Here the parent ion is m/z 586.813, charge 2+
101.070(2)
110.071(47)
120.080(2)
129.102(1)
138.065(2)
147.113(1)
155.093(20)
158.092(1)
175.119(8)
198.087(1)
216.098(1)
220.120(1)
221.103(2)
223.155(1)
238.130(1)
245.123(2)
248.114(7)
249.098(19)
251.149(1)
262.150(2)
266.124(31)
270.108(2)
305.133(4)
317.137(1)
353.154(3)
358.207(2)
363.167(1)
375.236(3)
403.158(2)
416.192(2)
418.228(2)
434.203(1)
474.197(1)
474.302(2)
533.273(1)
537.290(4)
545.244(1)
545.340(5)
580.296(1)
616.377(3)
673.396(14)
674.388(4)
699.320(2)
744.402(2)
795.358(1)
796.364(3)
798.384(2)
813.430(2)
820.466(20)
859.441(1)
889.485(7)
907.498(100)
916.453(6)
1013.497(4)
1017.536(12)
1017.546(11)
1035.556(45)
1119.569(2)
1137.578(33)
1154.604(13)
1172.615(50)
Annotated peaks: 175.119: y1 +R | 262.150: y2 +S | 375.236: y3 +L | 474.302: y4 +V | 545.340: y5 +A | 616.377: y6 +A | 673.396: y7 +G | 820.466: y8 +F | 907.498: y9 +S | 1035.556: y10 +Q | 266.124: b2 +HQ | 353.154: b3 +S | 699.320: b7 | 798.384: b8 +V | 158.092: y1-NH3 | 245.123: y2-NH3 | 358.207: y3-NH3 | 889.485: y9-H2O | 1017.546: y10-H2O | 248.114: b2-H2O | 249.098: b2-NH3 | 238.130: a2 | 1172.615: p | 198.087: QS-H2O internal | 216.098: QS internal | 363.167: QSF internal | 101.070: Q immonium | 110.071: H immonium | 120.080: F immonium
Matches: {"HQSFGAAVLSR": 0.99}
Modified residues: none
Elemental formula: C51H81N17O15
Monoisotopic mass: 1171.6098 Da
Share of listed intensity explained: 75%
Bond coverage: 10 of 10
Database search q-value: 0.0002
Order not fixed by the main ion series: none

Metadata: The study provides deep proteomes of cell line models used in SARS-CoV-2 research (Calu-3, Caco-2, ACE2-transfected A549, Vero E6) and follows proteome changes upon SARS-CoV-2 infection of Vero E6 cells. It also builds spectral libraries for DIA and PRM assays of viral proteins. The sample: material: cells. The peptides result from digestion with trypsin. Measured on Orbitrap Fusion Lumos.